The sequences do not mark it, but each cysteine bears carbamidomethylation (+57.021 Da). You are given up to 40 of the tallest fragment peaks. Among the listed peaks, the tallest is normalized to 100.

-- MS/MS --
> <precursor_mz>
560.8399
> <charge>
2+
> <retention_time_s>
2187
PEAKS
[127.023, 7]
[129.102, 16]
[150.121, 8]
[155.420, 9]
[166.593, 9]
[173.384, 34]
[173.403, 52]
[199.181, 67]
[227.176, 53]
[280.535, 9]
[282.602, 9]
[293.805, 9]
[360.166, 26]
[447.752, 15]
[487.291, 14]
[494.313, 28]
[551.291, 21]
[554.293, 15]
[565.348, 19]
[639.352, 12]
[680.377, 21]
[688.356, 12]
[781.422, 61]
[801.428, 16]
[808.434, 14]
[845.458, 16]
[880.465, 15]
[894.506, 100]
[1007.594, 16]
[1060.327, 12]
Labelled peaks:
494.313: y(4)
565.348: y(5) +A
680.377: y(6) +D
781.422: y(7) +T
894.506: y(8) +L
447.752: y(8) 2+
1007.594: y(9) +L
227.176: b(2) +IL
129.102: y(1)-H2O
199.181: a(2)
Proposed sequence: ILLTDAPHIK
Posterior probability: 0.99
Not ruled out: none found
PTMs: none
Formula: C52H89N13O14
Precursor mass error: +0.0 ppm
Bond coverage: 6 of 9
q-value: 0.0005
Protein match: Lysine--tRNA ligase (lysS, A0A0D8FV51)
Protein's organism: Ferrimicrobium acidiphilum
Neutral mass: 1119.665 Da

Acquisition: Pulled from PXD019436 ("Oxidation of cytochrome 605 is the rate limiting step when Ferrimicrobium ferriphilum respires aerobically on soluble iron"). Organism(s): Ferrimicrobium acidiphilum DSM 19497. Sample conditions: run type: fraction series; strain: DSM 19497; material: cells; fraction: basic reverse phase fraction 03. For digestion, trypsin was used. Data were collected with HCD fragmentation on Orbitrap Fusion.